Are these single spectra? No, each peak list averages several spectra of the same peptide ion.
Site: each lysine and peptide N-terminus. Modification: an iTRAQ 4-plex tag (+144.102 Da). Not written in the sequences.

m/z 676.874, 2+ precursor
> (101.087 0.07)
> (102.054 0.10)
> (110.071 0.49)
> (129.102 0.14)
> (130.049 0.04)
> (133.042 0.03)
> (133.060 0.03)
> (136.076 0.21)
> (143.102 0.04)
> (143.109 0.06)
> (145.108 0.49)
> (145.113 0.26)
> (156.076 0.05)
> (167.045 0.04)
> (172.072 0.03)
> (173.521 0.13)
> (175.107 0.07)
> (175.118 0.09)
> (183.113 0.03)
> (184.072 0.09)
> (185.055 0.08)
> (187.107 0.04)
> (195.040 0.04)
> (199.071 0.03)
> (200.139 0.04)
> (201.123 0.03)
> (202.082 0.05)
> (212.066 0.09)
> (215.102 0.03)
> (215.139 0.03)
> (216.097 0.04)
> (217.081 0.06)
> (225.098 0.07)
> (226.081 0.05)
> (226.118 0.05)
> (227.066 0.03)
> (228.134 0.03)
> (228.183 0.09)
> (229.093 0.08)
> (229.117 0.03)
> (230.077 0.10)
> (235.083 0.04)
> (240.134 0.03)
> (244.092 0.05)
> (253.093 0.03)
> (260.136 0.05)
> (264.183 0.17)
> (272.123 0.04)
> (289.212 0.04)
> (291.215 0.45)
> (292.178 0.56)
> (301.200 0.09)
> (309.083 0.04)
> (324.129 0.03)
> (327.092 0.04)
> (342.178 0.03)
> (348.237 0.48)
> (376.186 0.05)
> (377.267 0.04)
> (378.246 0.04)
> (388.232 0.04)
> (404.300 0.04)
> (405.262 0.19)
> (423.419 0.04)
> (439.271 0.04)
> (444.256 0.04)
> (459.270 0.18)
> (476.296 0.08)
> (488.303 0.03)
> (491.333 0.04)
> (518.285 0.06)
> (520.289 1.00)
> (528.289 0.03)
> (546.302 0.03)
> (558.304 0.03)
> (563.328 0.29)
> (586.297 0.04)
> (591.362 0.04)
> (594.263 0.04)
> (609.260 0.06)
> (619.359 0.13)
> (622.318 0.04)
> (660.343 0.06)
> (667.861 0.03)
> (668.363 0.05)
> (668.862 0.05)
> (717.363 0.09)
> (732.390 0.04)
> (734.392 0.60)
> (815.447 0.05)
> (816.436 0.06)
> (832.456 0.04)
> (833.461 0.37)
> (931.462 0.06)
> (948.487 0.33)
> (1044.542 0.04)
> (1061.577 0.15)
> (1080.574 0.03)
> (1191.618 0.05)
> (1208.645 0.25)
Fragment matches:
* 145.11 = cleaved tag
* 172.07 = int GN
* 184.07 = int NS-H2O
* 187.11 = int DV-CO
* 201.12 = int ID-CO
* 202.08 = int NS
* 215.10 = int DV
* 216.10 = int SQ
* 229.12 = int ID
* 264.18 = a1+
* 272.12 = int DVG
* 291.22 = y1+
* 292.18 = b1+
* 348.24 = y2+
* 377.27 = a2+
* 405.26 = b2+
* 459.27 = y3-NH3+
* 476.30 = y3+
* 520.29 = b3+
* 546.30 = y4-NH3+
* 563.33 = y4+
* 591.36 = a4+
* 619.36 = b4+
* 660.34 = y5-NH3+
* 668.36 = p-NH3++
* 668.86 = p-NH3++ isotope
* 717.36 = y6-NH3+
* 734.39 = y6+
* 815.45 = y7-H2O+
* 816.44 = y7-NH3+
* 833.46 = y7+
* 931.46 = y8-NH3+
* 948.49 = y8+
* 1061.58 = y9+
Peptide matches:
* FIDVGNSQGK (confidence 0.99)
Modified residues: only the fixed ones; Explained intensity: 59%; Order taken from the database: G5-N6

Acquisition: This one is from Plasmodium falciparum. Fragmentation type: HCD.